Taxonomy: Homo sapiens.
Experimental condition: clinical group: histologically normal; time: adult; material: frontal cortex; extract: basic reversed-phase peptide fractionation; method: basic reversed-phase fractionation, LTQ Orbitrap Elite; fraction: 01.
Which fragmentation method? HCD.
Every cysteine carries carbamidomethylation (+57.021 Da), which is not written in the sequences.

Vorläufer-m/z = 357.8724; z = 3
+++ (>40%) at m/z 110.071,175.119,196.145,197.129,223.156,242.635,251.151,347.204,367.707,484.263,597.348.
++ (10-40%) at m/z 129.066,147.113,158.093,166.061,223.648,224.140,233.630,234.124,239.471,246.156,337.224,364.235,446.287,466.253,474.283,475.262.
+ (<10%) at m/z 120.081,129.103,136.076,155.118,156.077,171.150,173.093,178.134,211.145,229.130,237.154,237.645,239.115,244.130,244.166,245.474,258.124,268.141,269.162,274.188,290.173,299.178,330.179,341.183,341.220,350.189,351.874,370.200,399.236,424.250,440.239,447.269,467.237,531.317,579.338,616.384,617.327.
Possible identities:
* (pyro)-QILHIHTAR 99%
Mods: cyclisation to pyroglutamate on the N-terminus
Elemental formula: C48H78N16O12
Precursor error: -2.9 ppm
Bond coverage: 7 of 8
Organism: Homo sapiens
Observed mass: 1070.595 Da
Fragment matches: y4 484.263; H immonium 110.071; int LH-CO 223.156; int LH 251.151; y3 347.204; a2 197.129; y5 597.348; y6^2 367.707; y1 175.119; y4^2 242.635; y4-H2O 466.253; y4-H2O^2 233.630; y2 246.156; y4-NH3^2 234.124; b4 475.262; int ILH 364.235; y1-NH3 158.093; y5^2 299.178; int HT 239.115; a4 447.269; y7^2 424.250; y5-H2O^2 290.173; y6^3 245.474; y3-NH3 330.179; y5-H2O 579.338; y2-NH3 229.130; int TA 173.093; y4-NH3 467.237; p-H2O^3 351.874